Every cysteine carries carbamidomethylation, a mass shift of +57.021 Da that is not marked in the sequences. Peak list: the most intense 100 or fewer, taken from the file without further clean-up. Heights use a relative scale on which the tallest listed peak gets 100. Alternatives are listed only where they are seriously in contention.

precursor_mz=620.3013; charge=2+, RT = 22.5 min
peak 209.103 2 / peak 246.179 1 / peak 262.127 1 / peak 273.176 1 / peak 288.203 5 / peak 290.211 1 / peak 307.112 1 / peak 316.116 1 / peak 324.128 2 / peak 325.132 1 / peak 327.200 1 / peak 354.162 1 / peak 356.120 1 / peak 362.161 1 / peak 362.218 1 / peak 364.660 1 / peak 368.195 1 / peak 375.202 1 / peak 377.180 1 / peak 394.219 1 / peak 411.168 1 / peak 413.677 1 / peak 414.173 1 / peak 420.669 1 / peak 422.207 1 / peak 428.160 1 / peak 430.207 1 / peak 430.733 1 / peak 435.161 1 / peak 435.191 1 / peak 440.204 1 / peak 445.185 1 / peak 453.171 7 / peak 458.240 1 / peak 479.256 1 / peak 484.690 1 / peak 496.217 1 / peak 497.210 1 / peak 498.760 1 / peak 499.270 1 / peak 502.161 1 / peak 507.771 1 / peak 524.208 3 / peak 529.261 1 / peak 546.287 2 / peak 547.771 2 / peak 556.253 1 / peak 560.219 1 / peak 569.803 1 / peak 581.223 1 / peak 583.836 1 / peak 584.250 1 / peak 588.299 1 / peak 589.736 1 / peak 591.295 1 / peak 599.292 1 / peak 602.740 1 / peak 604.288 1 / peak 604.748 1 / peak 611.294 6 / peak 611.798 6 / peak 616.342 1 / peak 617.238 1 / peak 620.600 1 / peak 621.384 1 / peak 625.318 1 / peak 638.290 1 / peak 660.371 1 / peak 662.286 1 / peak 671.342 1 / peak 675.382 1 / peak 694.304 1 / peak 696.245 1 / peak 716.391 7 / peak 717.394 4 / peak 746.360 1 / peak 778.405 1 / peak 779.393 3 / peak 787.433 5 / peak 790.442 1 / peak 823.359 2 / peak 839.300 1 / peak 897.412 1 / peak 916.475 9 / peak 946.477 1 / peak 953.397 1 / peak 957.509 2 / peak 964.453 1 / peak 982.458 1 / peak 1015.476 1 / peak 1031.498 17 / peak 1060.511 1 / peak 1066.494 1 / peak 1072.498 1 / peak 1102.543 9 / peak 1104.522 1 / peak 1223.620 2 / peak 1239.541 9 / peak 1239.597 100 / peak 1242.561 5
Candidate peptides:
1. HADEAGLEEIR, 0.99
PTMs: none
Chemical formula: C51H82N16O20
Calculated mass: 1238.5891 Da
Precursor mass error: -0.9 ppm
Intensity explained: 73%
From protein: GntR-family transcriptional regulator (CCNA_00824, A0A0H3C5M5)
Residues: 119-129
Organism: Caulobacter vibrioides
Neutral mass: 1238.588 Da
Order not shown by the fragments: I10-R11
Peak identities: 209.10: b2, 288.20: y2, 316.12: int ADE, 324.13: b3, 325.13: b3 isotope, 394.22: y7(2+), 435.16: b4-H2O, 453.17: b4, 496.22: a5, 524.21: b5, 529.26: y4-NH3, 546.29: y4, 581.22: b6, 611.29: precursor-H2O(2+), 611.80: precursor-H2O(2+) isotope, 694.30: b7, 716.39: y6, 717.39: y6 isotope, 787.43: y7, 823.36: b8, 916.48: y8, 1031.50: y9, 1102.54: y10, 1239.60: precursor

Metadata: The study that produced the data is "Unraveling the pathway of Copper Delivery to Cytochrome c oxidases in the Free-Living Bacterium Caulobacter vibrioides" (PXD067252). The sample originates from Caulobacter vibrioides NA1000. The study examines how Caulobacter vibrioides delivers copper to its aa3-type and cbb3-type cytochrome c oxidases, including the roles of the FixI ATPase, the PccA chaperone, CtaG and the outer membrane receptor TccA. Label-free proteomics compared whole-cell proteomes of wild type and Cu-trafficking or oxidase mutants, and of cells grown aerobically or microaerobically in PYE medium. Sample details: strain: NA1000; material: whole cells. The peptides result from digestion with trypsin. Spectra were acquired on timsTOF Pro.